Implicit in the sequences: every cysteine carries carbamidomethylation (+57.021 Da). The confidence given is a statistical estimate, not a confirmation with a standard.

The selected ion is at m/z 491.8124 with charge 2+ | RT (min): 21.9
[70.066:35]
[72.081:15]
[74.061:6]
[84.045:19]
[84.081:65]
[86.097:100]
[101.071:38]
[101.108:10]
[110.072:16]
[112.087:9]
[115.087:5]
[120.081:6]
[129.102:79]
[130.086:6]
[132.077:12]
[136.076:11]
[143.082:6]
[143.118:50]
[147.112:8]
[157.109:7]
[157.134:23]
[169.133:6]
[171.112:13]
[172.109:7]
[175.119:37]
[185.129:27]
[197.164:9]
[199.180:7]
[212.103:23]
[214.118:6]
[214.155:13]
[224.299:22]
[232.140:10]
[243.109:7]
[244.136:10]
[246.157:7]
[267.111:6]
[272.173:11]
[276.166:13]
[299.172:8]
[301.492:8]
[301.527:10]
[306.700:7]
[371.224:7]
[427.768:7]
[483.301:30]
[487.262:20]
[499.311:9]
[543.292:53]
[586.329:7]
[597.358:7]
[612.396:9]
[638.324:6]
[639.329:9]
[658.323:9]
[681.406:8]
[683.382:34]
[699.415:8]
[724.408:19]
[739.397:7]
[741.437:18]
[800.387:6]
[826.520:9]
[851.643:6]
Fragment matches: 175.12 y1, 272.17 y2, 499.31 y4, 612.40 y5, 306.70 y5++, 741.44 y6, 427.77 y7++, 371.22 b3, 157.11 y1-H2O, 724.41 y6-NH3, 101.11 a1, 483.30 precursor-NH3++, 70.07 immonium P, 84.05 immonium E-H2O, 84.08 immonium K-NH3, 86.10 immonium L/I, 112.09 immonium R-NH3
ID: KIELARPR
P(correct): 99%
Runners-up: nothing close
PTMs: none | Chemical formula: C43H79N15O11 | Calculated monoisotopic mass: 981.6083 Da | Mass error: +1.9 ppm | Intensity explained: 37% | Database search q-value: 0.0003 | Protein's organism: Streptomyces peucetius | Measured neutral mass: 981.610 Da

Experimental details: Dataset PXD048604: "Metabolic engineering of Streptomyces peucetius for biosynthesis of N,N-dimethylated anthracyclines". Biological source: Streptomyces peucetius subsp. caesius. Digestion protease: trypsin. The instrument was Q Exactive HF, and the fragmentation method was HCD.